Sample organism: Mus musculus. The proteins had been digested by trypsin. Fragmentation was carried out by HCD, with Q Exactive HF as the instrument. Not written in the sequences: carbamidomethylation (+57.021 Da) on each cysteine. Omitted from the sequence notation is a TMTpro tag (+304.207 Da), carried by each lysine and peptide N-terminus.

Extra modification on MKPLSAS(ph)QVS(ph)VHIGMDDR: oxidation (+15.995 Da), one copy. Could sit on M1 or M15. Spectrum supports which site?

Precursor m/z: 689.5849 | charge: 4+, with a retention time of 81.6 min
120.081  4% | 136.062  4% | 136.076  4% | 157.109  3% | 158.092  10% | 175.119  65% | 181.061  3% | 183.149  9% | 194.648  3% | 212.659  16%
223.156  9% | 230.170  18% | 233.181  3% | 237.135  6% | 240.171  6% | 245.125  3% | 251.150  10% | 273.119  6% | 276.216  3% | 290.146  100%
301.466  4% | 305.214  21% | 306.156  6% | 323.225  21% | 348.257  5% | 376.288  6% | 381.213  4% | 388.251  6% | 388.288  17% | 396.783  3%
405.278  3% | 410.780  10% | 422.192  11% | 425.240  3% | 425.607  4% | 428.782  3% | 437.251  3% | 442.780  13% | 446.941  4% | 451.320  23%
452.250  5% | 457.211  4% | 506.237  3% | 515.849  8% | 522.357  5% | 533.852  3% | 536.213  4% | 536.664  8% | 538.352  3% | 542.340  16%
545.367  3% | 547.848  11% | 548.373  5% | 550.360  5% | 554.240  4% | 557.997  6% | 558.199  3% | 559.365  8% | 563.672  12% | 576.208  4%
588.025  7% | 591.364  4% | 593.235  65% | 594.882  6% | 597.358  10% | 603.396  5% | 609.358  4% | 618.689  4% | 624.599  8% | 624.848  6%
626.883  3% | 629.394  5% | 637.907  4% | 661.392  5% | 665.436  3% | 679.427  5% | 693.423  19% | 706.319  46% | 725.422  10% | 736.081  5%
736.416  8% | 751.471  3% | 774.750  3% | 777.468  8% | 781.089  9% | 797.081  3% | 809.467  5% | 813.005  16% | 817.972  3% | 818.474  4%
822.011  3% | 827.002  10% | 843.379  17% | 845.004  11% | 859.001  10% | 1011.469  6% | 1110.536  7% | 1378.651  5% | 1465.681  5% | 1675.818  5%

M1, not M15, is consistent with y5 at 593.235, y6 at 706.319 and y7 at 843.379. The position is M1, as in M(ox)KPLSAS(ph)QVS(ph)VHIGMDDR.

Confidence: almost certain, 98%
Peak assignments:
175.12 → y1
290.15 → y2
536.21 → y4
593.24 → y5
706.32 → y6
843.38 → y7
422.19 → y7(2+)
624.60 → y16(3+)
452.25 → b1
442.78 → b2(2+)
547.85 → b4(2+)
591.36 → b5(2+)
626.88 → b6(2+)
157.11 → y1-18
158.09 → y1-17
273.12 → y2-17
576.21 → y5-17
1011.47 → y9-98
506.24 → y9-98(2+)
1110.54 → y10-98
661.39 → b7-98(2+)
725.42 → b8-98(2+)
223.16 → internal-HI-28
237.14 → internal-VH
251.15 → internal-HI
305.21 → whole tag